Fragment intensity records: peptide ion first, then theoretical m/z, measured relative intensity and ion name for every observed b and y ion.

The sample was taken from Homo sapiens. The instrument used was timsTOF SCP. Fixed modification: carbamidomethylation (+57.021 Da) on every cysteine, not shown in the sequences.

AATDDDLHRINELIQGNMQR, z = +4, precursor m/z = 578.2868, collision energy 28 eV
303.178: 12 = y2,
359.156: 19 = b4,
367.174: 28 = y6^2,
434.218: 28 = y3,
474.183: 10 = b5,
480.258: 10 = y8^2,
498.231: 25 = b9^2,
548.261: 20 = y4,
554.773: 12 = b10^2,
605.282: 100 = y5,
611.794: 40 = b11^2,
676.315: 46 = b12^2,
702.294: 8 = b7,
732.857: 3 = b13^2,
733.341: 16 = y6,
846.425: 8 = y7,
881.940: 16 = b16^2,
918.979: 12 = y15^2,
959.509: 3 = y8,
995.454: 11 = b9

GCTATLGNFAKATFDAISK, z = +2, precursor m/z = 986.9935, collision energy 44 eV
319.107: 89 = b3,
390.144: 89 = b4,
418.266: 75 = y4,
491.192: 79 = b5,
533.293: 54 = y5,
604.276: 43 = b6,
680.361: 66 = y6,
775.340: 44 = b8,
781.409: 100 = y7,
852.446: 100 = y8,
1198.647: 43 = y11,
1293.626: 98 = b13

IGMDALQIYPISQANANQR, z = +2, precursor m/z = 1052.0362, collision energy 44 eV
302.153: 63 = b3,
417.180: 90 = b4,
417.220: 45 = y3,
488.217: 100 = b5,
601.301: 48 = b6,
602.300: 47 = y5,
673.338: 35 = y6,
729.360: 83 = b7,
801.396: 45 = y7,
842.444: 53 = b8,
888.428: 39 = y8,
1005.507: 42 = b9,
1098.565: 37 = y10,
1215.644: 7 = b11,
1261.628: 16 = y11,
1374.712: 7 = y12,
1502.771: 18 = y13

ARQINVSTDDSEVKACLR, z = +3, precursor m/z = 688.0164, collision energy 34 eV
228.146: 29 = b2,
288.203: 37 = y2,
292.169: 41 = b5^2,
324.187: 18 = y5^2,
341.703: 28 = b6^2,
356.204: 18 = b3,
373.721: 36 = y6^2,
385.219: 20 = b7^2,
438.242: 15 = y7^2,
448.234: 34 = y3,
469.288: 53 = b4,
481.758: 62 = y8^2,
493.257: 34 = b9^2,
519.271: 100 = y4,
539.271: 20 = y9^2,
550.770: 24 = b10^2,
583.331: 26 = b5,
594.286: 35 = b11^2,
596.785: 25 = y10^2,
647.309: 82 = y11^2,
647.366: 44 = y5,
658.807: 16 = b12^2,
682.399: 19 = b6,
690.825: 24 = y12^2,
708.342: 48 = b13^2,
746.434: 69 = y6,
769.432: 17 = b7,
807.908: 27 = b15^2,
870.479: 25 = b8,
875.477: 9 = y7,
962.509: 13 = y8,
985.506: 27 = b9,
1077.536: 16 = y9,
1100.533: 11 = b10,
1192.563: 14 = y10,
1316.608: 15 = b12,
1380.642: 17 = y12

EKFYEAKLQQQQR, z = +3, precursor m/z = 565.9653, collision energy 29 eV
258.145: 59 = b2,
303.178: 44 = y2,
400.722: 61 = y6^2,
405.213: 73 = b3,
431.236: 57 = y3,
500.288: 37 = y8^2,
559.295: 22 = y4,
564.810: 66 = y9^2,
569.301: 54 = b9^2,
646.341: 68 = y10^2,
687.353: 31 = y5,
697.319: 7 = b5,
719.875: 100 = y11^2,
768.356: 21 = b6,
800.437: 6 = y6,
928.532: 59 = y7,
999.569: 16 = y8,
1128.612: 25 = y9

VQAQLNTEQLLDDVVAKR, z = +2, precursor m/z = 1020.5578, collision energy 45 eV
374.251: 100 = y3,
427.230: 67 = b4,
473.319: 23 = y4,
540.314: 40 = b5,
572.388: 61 = y5,
654.357: 91 = b6,
687.415: 69 = y6,
802.442: 64 = y7,
1028.610: 10 = y9,
1125.590: 28 = b10

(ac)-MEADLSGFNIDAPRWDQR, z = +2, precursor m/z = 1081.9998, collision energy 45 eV
303.178: 43 = y2,
489.165: 52 = b4,
602.249: 100 = b5,
604.284: 25 = y4,
689.281: 52 = b6,
857.438: 55 = y6

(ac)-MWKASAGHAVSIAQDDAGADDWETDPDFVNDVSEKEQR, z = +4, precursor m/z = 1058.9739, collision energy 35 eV
456.213: 62 = b8^2,
488.233: 53 = b3,
491.732: 81 = b9^2,
541.266: 82 = b10^2,
552.768: 100 = y9^2,
559.270: 58 = b4,
560.315: 60 = y4,
584.782: 44 = b11^2,
641.324: 84 = b12^2,
676.843: 64 = b13^2,
717.339: 22 = b6,
740.872: 70 = b14^2,
774.360: 56 = b7,
781.876: 96 = y13^2,
875.458: 68 = y7,
891.417: 71 = b17^2,
954.435: 43 = y16^2,
1262.049: 12 = y22^2

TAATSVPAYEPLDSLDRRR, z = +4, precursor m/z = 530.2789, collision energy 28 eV
244.164: 10 = y3^2,
331.220: 26 = y2,
345.177: 19 = b4,
358.220: 19 = y5^2,
401.736: 100 = y6^2,
432.209: 37 = b5,
459.249: 26 = y7^2,
487.321: 26 = y3,
515.791: 19 = y8^2,
531.277: 20 = b6,
564.318: 57 = y9^2,
628.839: 43 = y10^2,
699.367: 17 = b8,
710.371: 50 = y11^2,
745.889: 18 = y12^2,
794.416: 47 = y13^2,
802.464: 5 = y6

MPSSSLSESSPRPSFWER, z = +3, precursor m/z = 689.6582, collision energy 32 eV
316.133: 68 = b3,
490.197: 70 = b5,
581.294: 50 = y9^2,
603.281: 20 = b6,
624.810: 97 = y10^2,
672.317: 42 = b13^2,
689.331: 97 = y11^2,
690.313: 53 = b7,
724.341: 59 = y5,
732.847: 57 = y12^2,
789.389: 42 = y13^2,
821.394: 9 = y6,
832.905: 88 = y14^2,
876.421: 74 = y15^2,
919.937: 100 = y16^2,
968.463: 46 = y17^2

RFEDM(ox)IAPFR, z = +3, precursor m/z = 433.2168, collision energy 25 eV
304.177: 17 = b2,
322.187: 32 = y2,
419.240: 9 = y3,
433.215: 90 = y7^2,
433.219: 100 = b3,
440.205: 14 = b7^2,
488.731: 17 = b8^2,
497.737: 13 = y8^2,
562.266: 19 = b9^2,
571.271: 11 = y9^2,
865.424: 5 = y7,
976.456: 10 = b8

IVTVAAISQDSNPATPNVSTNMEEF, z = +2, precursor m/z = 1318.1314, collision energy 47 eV
424.171: 77 = y3,
484.313: 80 = b5,
555.212: 61 = y4,
555.350: 80 = b6,
668.434: 100 = b7,
669.255: 99 = y5,
770.303: 93 = y6,
857.335: 28 = y7,
883.525: 88 = b9,
956.403: 38 = y8,
1167.499: 61 = y10,
1268.546: 33 = y11,
1367.717: 29 = b14

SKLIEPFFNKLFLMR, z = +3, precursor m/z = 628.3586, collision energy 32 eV
216.134: 85 = b2,
306.159: 100 = y2,
329.218: 39 = b3,
419.243: 64 = y3,
534.805: 49 = y8^2,
566.312: 48 = y4,
571.345: 47 = b5,
608.339: 86 = y9^2,
656.865: 50 = y10^2,
679.396: 75 = y5,
721.387: 56 = y11^2,
777.929: 60 = y12^2,
807.491: 27 = y6,
834.471: 46 = y13^2,
898.518: 12 = y14^2,
921.534: 12 = y7,
1068.602: 39 = y8

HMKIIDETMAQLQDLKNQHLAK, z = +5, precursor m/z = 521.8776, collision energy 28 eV
218.150: 83 = y2,
331.234: 52 = y3,
397.202: 30 = b3,
419.748: 100 = y7^2,
468.293: 60 = y4,
484.747: 93 = b8^2,
510.286: 32 = b4,
533.804: 62 = y9^2,
597.833: 53 = y10^2,
623.370: 45 = b5,
710.394: 52 = y6,
738.397: 78 = b6,
753.923: 47 = y13^2,
838.489: 28 = y7,
867.439: 10 = b7,
968.487: 70 = b8,
1099.527: 36 = b9